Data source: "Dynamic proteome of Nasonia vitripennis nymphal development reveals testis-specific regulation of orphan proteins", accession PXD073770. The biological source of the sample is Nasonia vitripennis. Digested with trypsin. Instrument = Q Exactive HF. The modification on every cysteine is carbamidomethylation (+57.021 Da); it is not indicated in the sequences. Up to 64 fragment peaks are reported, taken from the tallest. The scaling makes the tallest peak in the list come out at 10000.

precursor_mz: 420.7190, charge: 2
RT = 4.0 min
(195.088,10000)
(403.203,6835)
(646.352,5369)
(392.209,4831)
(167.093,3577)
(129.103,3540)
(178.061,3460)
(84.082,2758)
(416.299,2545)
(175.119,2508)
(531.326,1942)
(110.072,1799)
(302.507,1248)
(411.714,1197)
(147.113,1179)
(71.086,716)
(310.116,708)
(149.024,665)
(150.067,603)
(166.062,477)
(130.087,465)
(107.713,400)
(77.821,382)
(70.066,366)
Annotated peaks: 175.119: y1 | 416.299: y3 | 531.326: y4 | 646.352: y5 | 392.209: y6^2 | 195.088: b2 | 310.116: b3 | 167.093: a2 | 411.714: prec-H2O^2 | 84.082: Imm-K-NH3 | 110.072: Imm-H
Peptide: GHDDKIR
Certainty: very strong
Precursor error: -1.8 ppm
Bond coverage: 5 of 6
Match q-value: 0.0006
Measured neutral mass: 839.423 Da
Order not shown by the fragments: K5-I6